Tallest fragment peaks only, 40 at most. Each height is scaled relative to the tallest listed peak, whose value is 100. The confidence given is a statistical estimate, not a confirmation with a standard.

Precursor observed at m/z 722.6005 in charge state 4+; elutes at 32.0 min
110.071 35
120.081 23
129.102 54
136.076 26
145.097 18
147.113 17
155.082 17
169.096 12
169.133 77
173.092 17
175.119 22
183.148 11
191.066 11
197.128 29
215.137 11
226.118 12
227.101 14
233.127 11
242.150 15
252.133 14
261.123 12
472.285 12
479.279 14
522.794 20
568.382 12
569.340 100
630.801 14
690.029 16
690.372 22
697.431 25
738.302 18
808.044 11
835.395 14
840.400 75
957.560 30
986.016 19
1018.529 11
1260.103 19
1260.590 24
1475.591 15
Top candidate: ATPVPGGTYRC(+57.02)YGSFNDSPYKPPVTR
Assignment confidence: 0.90
Mods: carbamidomethylation on C11
Chemical formula: C129H191N35O39S
Mass error: -1.0 ppm
Cleavages seen: 9 of 25
Precursor neutral mass: 2886.373 Da
Order not shown by the fragments: A1-T2, P3-V4, G6-D17, P19-Y20, P23-T25
Fragment ions:
110.071 35 ?
120.081 23 imm. F
129.102 54 ?
136.076 26 imm. Y
145.097 18 a2
147.113 17 ?
155.082 17 b2-H2O
169.096 12 ?
169.133 77 int(PV-CO)
173.092 17 b2
175.119 22 y1
183.148 11 ?
191.066 11 ?
197.128 29 int(PV)
215.137 11 ?
226.118 12 ?
227.101 14 ?
233.127 11 int(PY-CO)
242.150 15 a3
252.133 14 b3-H2O
261.123 12 int(PY)
472.285 12 y4
479.279 14 y8++
522.794 20 y9++
568.382 12 ?
569.340 100 y5
630.801 14 ?
690.029 16 ?
690.372 22 ?
697.431 25 y6
738.302 18 ?
808.044 11 y21+++
835.395 14 ?
840.400 75 y22+++
957.560 30 y8
986.016 19 ?
1018.529 11 ?
1260.103 19 y22++
1260.590 24 ?
1475.591 15 ?

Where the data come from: Recorded for this sample: run type: standard. The method of fragmentation was HCD. Source: synthetic peptides.